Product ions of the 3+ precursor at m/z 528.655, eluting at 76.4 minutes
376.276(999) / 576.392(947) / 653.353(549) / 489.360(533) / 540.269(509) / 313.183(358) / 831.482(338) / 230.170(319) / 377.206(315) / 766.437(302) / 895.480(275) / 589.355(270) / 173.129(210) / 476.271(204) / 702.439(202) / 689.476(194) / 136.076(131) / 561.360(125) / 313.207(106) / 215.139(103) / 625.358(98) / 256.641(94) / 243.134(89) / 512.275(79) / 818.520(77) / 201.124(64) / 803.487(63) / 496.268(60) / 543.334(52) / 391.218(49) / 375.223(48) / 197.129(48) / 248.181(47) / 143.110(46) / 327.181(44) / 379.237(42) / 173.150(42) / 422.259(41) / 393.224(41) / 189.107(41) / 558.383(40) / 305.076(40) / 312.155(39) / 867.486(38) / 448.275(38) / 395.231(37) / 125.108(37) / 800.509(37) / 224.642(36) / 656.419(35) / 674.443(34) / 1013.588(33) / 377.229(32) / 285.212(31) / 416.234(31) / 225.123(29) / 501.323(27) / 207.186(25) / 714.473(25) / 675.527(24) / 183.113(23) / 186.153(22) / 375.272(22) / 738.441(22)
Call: [TMT6plex]-M[Oxidation]YILEISLK[TMT6plex] - 99%
Molecular formula: C68[13C]8H128N12[15N]2O19S
Bonds covered: 8 of 8
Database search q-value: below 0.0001
Neutral mass: 1582.943 Da
Order taken from the database: none
Peaks accounted for:
y1	376.276
y2	489.360
y3	576.392
y4	689.476
y5	818.520
b1	377.206
b2	540.269
b3	653.353
b4	766.437
b5	895.480
y3-H2O	558.383
y5-H2O	800.509
b2-CH4SO	476.271
b3-CH4SO	589.355
b4-CH4SO	702.439
b5-CH4SO	831.482
a2	512.275
a3	625.358
a4	738.441
a5	867.486
internal-IS-CO	173.129
internal-IS-H2O	183.113
internal-IS	201.124
internal-LE-CO	215.139
internal-LE-H2O	225.123
internal-LE	243.134
immonium Y	136.076
intact tag	230.170

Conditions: The sample material stems from Synechococcus elongatus PCC 7942 = FACHB-805. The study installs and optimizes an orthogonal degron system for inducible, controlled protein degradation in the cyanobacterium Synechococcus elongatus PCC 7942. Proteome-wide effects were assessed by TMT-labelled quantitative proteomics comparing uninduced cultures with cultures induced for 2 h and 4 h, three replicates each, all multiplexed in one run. Experimental condition: strain: PCC 7942; method: TMT labelling, nanoLC-MS/MS Q Exactive HF-X, HCD DDA; mixed conditions: uninduced, 2 h induced, 4 h induced degron system (3 replicates each). The protease used was trypsin.